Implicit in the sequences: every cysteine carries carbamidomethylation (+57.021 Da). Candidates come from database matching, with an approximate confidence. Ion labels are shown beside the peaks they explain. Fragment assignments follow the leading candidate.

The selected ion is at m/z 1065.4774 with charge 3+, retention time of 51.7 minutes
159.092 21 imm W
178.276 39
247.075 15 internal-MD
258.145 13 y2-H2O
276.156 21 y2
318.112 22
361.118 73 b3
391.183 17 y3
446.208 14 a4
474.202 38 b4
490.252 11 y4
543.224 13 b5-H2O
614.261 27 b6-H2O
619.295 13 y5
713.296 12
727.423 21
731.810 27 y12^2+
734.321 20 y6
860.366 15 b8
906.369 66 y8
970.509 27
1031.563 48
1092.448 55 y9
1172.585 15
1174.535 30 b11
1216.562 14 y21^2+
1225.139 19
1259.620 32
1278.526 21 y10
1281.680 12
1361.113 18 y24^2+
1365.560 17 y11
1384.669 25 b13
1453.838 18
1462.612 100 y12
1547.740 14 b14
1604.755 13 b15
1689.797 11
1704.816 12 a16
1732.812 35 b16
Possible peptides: {"[Carbamyl]-AMDISAMPRGTPLYGQPSWWGDDEVDEK": "80%"}
Neutral mass: 3193.410 Da

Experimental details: The study covers Homo sapiens and Mus musculus. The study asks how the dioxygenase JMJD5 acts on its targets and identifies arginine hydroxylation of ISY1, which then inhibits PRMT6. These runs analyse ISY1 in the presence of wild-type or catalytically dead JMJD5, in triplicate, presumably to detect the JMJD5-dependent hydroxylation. Recorded for this sample: genotype: JMJD5 wild type. The enzyme used for digestion was trypsin. Acquired on Orbitrap Fusion Lumos with HCD.